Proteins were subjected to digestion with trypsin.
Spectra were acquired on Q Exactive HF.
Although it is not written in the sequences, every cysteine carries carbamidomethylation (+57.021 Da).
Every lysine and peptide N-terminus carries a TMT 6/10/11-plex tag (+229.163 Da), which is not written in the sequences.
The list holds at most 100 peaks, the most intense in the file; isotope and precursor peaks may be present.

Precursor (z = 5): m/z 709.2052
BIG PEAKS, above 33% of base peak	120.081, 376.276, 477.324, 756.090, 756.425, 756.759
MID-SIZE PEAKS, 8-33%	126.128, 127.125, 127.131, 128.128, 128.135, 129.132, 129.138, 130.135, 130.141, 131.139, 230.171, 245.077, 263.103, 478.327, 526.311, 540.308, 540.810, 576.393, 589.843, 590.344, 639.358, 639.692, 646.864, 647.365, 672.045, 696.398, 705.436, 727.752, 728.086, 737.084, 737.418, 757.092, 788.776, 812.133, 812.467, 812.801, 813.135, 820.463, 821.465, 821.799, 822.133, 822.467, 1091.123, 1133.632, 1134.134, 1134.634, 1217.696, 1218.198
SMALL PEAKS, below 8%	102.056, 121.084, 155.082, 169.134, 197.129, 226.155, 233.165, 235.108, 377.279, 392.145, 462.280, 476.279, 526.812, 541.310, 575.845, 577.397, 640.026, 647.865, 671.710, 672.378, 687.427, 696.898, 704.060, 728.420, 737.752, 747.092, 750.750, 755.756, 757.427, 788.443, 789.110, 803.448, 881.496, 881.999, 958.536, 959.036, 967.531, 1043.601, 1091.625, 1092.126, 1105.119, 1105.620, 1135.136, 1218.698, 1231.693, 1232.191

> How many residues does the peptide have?
It has 26 residues.

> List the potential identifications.
KGFCQVNVVDRPGPPVGPVIFDEVTK (99%)

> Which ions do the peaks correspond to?
y2	477.324
b17(3+) M+1	756.425
b17(3+)	756.090
imm. F	120.081
b17(3+) M+2	756.759
y1	376.276
tag reporter	128.135
y3	576.393
b7(2+)	646.864
b17(2+) M+1	1134.134
tag reporter	129.132
b19(3+) M+1	821.799
b5(2+)	540.308
tag reporter	127.125
b19(3+)	821.465
b17(2+)	1133.632
y2 M+1	478.327
intact tag	230.171
b17(3+) M+3	757.092
tag reporter	126.128
tag reporter	129.138
b7(2+) M+1	647.365
b19(3+) M+2	822.133
b13(3+)	639.358
b17(2+) M+2	1134.634
b6(2+)	589.843
tag reporter	131.139
b16(3+)	737.084
tag reporter	130.135
y5	820.463
tag reporter	127.131
tag reporter	128.128
int FD	263.103
int DE	245.077
tag reporter	130.141
y4	705.436
b16(3+) M+1	737.418
b5(2+) M+1	540.810
b13(3+) M+1	639.692
b8(2+)	696.398
b19(3+) M+3	822.467
b14(3+) M+1	672.045
b18(3+) M+1	788.776
b6(2+) M+1	590.344
b14(3+)	671.710
b8(2+) M+1	696.898
b10(2+)	803.448
int PV-28	169.134
b17(2+) M+3	1135.136
y3 M+1	577.397
b16(3+) M+2	737.752
int PG	155.082
imm. E	102.056
y1 M+1	377.279
b18(3+)	788.443
b13(3+) M+2	640.026
y6	967.531
b7(2+) M+2	647.865
b4(2+)	476.279
int FD-28	235.108
b18(3+) M+2	789.110
b13(2+) M+1	959.036
b16(2+)	1105.119
b19(2+) M+1	1232.191
int FDE	392.145
b14(3+) M+2	672.378
b11(2+)	881.496
b13(2+)	958.536
int PV	197.129
b5(2+) M+2	541.310
y4-18	687.427
b19(2+)	1231.693
imm. F M+1	121.084
b16(2+) M+1	1105.620
b15(3+)	704.060
b11(2+) M+1	881.999

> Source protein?
Titin (Ttn, A2ASS6), residues 18690 to 18715.

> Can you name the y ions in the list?
y1, y2, y3, y4, y5 and y6.